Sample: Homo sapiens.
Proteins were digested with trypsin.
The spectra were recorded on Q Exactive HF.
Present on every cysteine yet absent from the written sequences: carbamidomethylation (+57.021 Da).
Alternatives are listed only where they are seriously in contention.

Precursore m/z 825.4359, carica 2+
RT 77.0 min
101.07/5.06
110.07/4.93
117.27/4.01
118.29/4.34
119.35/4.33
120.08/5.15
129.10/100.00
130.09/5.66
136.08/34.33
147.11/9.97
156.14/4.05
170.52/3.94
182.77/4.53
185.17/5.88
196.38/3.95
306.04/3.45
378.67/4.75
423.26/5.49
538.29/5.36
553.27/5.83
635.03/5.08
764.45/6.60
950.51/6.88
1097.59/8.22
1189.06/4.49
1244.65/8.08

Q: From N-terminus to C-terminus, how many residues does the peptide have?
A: Residues: 14.

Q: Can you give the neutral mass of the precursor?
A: From (m/z − 1.00728) × 2 we get 1648.857 Da.

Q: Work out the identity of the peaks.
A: y1 +K at 147.11, y3 +YI at 423.26, y4 +D at 538.29, y6 +LL at 764.45, y8 +AD at 950.51, y9 +F at 1097.59, y10 +F at 1244.65, b5 at 553.27, y1-H2O at 129.10, y1-NH3 at 130.09, Imm-F at 120.08, Imm-Y at 136.08

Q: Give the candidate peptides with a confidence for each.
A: GGYKFFADLLDYIK
Estimated probability: 99%
Next best: none found

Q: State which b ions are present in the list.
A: b5.

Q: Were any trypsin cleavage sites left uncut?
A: 1 left uncut: after K4.

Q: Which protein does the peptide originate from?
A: Hypoxanthine-guanine phosphoribosyltransferase (HPRT1, P00492), residues 70 to 83.

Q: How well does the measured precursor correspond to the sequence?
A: The theoretical value, m/z 825.4323, yields a relative error of +4.3 ppm.